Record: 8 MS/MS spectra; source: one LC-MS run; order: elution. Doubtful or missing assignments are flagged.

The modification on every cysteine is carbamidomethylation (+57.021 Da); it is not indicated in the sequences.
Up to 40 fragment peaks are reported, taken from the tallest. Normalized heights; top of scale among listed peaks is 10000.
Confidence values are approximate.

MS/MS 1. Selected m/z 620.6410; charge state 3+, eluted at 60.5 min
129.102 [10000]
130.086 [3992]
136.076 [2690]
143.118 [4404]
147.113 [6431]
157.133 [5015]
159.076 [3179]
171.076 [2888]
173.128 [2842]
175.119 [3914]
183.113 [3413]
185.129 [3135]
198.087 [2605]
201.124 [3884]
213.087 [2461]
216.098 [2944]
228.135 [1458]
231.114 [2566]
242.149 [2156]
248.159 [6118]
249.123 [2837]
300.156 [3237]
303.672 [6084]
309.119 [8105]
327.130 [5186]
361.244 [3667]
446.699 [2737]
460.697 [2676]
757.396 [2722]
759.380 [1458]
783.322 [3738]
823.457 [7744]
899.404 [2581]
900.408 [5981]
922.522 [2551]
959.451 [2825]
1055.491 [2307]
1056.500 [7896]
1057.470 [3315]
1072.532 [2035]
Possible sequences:
- QSQVENDHVFSIDLTK: fairly confident, 90%
Labelled peaks:
129.102 [10000] y1-H2O
130.086 [3992] y1-NH3
136.076 [2690] n/a
143.118 [4404] n/a
147.113 [6431] y1
157.133 [5015] n/a
159.076 [3179] n/a
171.076 [2888] n/a
173.128 [2842] n/a
175.119 [3914] n/a
183.113 [3413] n/a
185.129 [3135] n/a
198.087 [2605] b2-H2O
201.124 [3884] n/a
213.087 [2461] n/a
216.098 [2944] b2
228.135 [1458] n/a
231.114 [2566] n/a
242.149 [2156] n/a
248.159 [6118] y2
249.123 [2837] n/a
300.156 [3237] n/a
303.672 [6084] n/a
309.119 [8105] n/a
327.130 [5186] b3-NH3
361.244 [3667] y3
446.699 [2737] n/a
460.697 [2676] b8-H2O++
757.396 [2722] n/a
759.380 [1458] n/a
783.322 [3738] b7-H2O
823.457 [7744] y7
899.404 [2581] n/a
900.408 [5981] n/a
922.522 [2551] y8
959.451 [2825] n/a
1055.491 [2307] n/a
1056.500 [7896] n/a
1057.470 [3315] n/a
1072.532 [2035] n/a

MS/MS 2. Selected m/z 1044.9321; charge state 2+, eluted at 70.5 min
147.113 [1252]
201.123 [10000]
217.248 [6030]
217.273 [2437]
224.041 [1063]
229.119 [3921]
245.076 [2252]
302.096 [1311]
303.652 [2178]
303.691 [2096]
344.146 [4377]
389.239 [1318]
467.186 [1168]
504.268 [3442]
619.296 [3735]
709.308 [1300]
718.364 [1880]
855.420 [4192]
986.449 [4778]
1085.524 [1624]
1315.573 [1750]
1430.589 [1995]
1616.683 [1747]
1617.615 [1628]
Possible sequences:
- DLDEGEDDDVMHVDDLEK: confident, 99%
Labelled peaks:
147.113 [1252] y1
201.123 [10000] a2
217.248 [6030] n/a
217.273 [2437] n/a
224.041 [1063] n/a
229.119 [3921] b2
245.076 [2252] internal DE
302.096 [1311] internal DEG
303.652 [2178] n/a
303.691 [2096] n/a
344.146 [4377] b3
389.239 [1318] y3
467.186 [1168] internal HVDD
504.268 [3442] y4
619.296 [3735] y5
709.308 [1300] n/a
718.364 [1880] y6
855.420 [4192] y7
986.449 [4778] y8
1085.524 [1624] y9
1315.573 [1750] y11
1430.589 [1995] y12
1616.683 [1747] y14
1617.615 [1628] n/a

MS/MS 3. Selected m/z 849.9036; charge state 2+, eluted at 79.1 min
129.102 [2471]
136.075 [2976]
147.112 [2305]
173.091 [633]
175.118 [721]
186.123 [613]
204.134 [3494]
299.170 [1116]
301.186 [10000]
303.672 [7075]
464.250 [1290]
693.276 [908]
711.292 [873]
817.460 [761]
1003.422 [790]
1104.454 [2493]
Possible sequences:
- EDTLHDFYTLYPGK: fairly confident, 90%
Labelled peaks:
129.102 [2471] y1-H2O
136.075 [2976] immonium Y
147.112 [2305] y1
173.091 [633] n/a
175.118 [721] n/a
186.123 [613] y2-H2O
204.134 [3494] y2
299.170 [1116] n/a
301.186 [10000] y3
303.672 [7075] n/a
464.250 [1290] y4
693.276 [908] b6-H2O
711.292 [873] b6
817.460 [761] n/a
1003.422 [790] b8-H2O
1104.454 [2493] b9-H2O

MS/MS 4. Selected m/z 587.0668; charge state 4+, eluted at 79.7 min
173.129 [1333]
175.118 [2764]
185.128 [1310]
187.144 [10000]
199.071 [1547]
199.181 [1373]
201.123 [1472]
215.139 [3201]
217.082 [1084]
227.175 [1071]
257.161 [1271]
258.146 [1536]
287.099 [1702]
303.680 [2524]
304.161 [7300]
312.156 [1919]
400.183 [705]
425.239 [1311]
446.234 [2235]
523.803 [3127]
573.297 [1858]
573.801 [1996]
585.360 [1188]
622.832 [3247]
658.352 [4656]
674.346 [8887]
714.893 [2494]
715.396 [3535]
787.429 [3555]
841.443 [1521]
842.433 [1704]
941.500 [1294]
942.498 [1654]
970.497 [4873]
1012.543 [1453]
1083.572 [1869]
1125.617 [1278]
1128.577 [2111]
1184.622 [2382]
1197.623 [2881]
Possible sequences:
- TISGLVRPSSGEINFLGNDIQK: tentative, 60%
Labelled peaks:
173.129 [1333] n/a
175.118 [2764] n/a
185.128 [1310] n/a
187.144 [10000] a2
199.071 [1547] n/a
199.181 [1373] n/a
201.123 [1472] n/a
215.139 [3201] b2
217.082 [1084] n/a
227.175 [1071] n/a
257.161 [1271] y2-H2O
258.146 [1536] y2-NH3
287.099 [1702] internal GND
303.680 [2524] n/a
304.161 [7300] n/a
312.156 [1919] n/a
400.183 [705] internal LGND
425.239 [1311] n/a
446.234 [2235] n/a
523.803 [3127] n/a
573.297 [1858] n/a
573.801 [1996] n/a
585.360 [1188] n/a
622.832 [3247] n/a
658.352 [4656] n/a
674.346 [8887] y6
714.893 [2494] n/a
715.396 [3535] n/a
787.429 [3555] y7
841.443 [1521] n/a
842.433 [1704] n/a
941.500 [1294] n/a
942.498 [1654] n/a
970.497 [4873] b19-H2O++
1012.543 [1453] n/a
1083.572 [1869] n/a
1125.617 [1278] n/a
1128.577 [2111] n/a
1184.622 [2382] b12
1197.623 [2881] n/a

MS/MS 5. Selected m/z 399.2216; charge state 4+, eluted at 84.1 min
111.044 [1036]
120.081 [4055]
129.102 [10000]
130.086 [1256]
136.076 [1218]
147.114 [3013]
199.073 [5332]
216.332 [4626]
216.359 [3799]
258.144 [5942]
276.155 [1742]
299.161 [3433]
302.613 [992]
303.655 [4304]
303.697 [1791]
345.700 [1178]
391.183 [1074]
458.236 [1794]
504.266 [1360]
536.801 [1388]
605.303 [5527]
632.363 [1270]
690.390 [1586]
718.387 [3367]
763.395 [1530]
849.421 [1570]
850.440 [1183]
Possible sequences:
- ISVRDFIMKLDEK: confident, 99%
Labelled peaks:
111.044 [1036] n/a
120.081 [4055] immonium F
129.102 [10000] y1-H2O
130.086 [1256] y1-NH3
136.076 [1218] n/a
147.114 [3013] y1
199.073 [5332] n/a
216.332 [4626] n/a
216.359 [3799] n/a
258.144 [5942] y2-H2O
276.155 [1742] y2
299.161 [3433] n/a
302.613 [992] n/a
303.655 [4304] n/a
303.697 [1791] n/a
345.700 [1178] n/a
391.183 [1074] y3
458.236 [1794] internal SVRD
504.266 [1360] y4
536.801 [1388] b9-H2O++
605.303 [5527] n/a
632.363 [1270] y5
690.390 [1586] a6
718.387 [3367] b6
763.395 [1530] y6
849.421 [1570] n/a
850.440 [1183] n/a

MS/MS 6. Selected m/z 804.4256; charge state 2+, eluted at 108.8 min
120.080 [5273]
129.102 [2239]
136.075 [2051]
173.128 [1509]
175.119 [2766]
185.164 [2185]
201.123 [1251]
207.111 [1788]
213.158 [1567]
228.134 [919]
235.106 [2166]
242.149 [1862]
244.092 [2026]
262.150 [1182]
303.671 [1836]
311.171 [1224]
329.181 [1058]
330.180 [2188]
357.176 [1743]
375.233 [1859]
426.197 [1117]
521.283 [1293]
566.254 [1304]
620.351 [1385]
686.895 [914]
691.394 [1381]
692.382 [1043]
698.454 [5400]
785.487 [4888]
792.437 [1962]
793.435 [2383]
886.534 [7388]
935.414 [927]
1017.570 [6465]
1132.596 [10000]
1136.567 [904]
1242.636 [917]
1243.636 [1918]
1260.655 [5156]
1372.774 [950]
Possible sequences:
- FSIQDMTSPLILSR: confident, 99%
Labelled peaks:
120.080 [5273] immonium F
129.102 [2239] n/a
136.075 [2051] n/a
173.128 [1509] internal SI-CO
175.119 [2766] y1
185.164 [2185] n/a
201.123 [1251] internal SI
207.111 [1788] a2
213.158 [1567] n/a
228.134 [919] n/a
235.106 [2166] b2
242.149 [1862] internal IQ
244.092 [2026] internal QD
262.150 [1182] y2
303.671 [1836] n/a
311.171 [1224] internal SIQ-H2O
329.181 [1058] internal SIQ
330.180 [2188] b3-H2O
357.176 [1743] internal IQD
375.233 [1859] y3
426.197 [1117] n/a
521.283 [1293] n/a
566.254 [1304] n/a
620.351 [1385] n/a
686.895 [914] n/a
691.394 [1381] n/a
692.382 [1043] n/a
698.454 [5400] y6
785.487 [4888] y7
792.437 [1962] n/a
793.435 [2383] n/a
886.534 [7388] y8
935.414 [927] n/a
1017.570 [6465] y9
1132.596 [10000] y10
1136.567 [904] n/a
1242.636 [917] y11-H2O
1243.636 [1918] y11-NH3
1260.655 [5156] y11
1372.774 [950] n/a

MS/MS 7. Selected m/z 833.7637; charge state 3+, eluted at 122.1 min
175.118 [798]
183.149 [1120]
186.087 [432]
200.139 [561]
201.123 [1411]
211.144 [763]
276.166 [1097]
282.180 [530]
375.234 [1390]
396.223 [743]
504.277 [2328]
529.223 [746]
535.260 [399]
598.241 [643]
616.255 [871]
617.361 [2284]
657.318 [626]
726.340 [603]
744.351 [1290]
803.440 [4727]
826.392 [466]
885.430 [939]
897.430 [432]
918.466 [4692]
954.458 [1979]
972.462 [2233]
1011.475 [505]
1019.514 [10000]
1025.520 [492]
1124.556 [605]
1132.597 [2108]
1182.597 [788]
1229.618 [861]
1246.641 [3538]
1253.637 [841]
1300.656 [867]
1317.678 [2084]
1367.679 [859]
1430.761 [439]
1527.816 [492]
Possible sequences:
- DIKPSGTGESPLANLTDWLEVTR: confident, 99%
Labelled peaks:
175.118 [798] y1
183.149 [1120] internal PL-CO
186.087 [432] internal AN
200.139 [561] n/a
201.123 [1411] a2
211.144 [763] internal PL
276.166 [1097] y2
282.180 [530] internal PLA
375.234 [1390] y3
396.223 [743] internal PLAN
504.277 [2328] y4
529.223 [746] internal PSGTGE
535.260 [399] b11++
598.241 [643] n/a
616.255 [871] n/a
617.361 [2284] y5
657.318 [626] n/a
726.340 [603] n/a
744.351 [1290] n/a
803.440 [4727] y6
826.392 [466] n/a
885.430 [939] b9
897.430 [432] n/a
918.466 [4692] y7
954.458 [1979] b10-H2O
972.462 [2233] b10
1011.475 [505] n/a
1019.514 [10000] y8
1025.520 [492] n/a
1124.556 [605] n/a
1132.597 [2108] y9
1182.597 [788] b12
1229.618 [861] y10-NH3
1246.641 [3538] y10
1253.637 [841] b13
1300.656 [867] y11-NH3
1317.678 [2084] y11
1367.679 [859] b14
1430.761 [439] y12
1527.816 [492] y13

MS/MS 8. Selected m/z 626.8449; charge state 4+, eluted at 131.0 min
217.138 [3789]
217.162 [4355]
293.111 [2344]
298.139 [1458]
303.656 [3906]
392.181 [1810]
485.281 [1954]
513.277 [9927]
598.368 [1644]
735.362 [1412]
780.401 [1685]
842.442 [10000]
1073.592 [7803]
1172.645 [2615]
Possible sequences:
- RGLGELTDVYEVVWEKLQELK: tentative, 60%
Labelled peaks:
217.138 [3789] n/a
217.162 [4355] n/a
293.111 [2344] internal YE
298.139 [1458] n/a
303.656 [3906] n/a
392.181 [1810] internal VYE
485.281 [1954] a5
513.277 [9927] b5
598.368 [1644] n/a
735.362 [1412] n/a
780.401 [1685] n/a
842.442 [10000] b8
1073.592 [7803] y8
1172.645 [2615] y9

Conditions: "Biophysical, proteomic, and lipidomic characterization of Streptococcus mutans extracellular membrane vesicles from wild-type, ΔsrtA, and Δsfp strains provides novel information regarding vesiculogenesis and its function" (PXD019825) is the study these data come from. Sample from Streptococcus mutans serotype C. The digestion used trypsin. The data come from Q Exactive HF.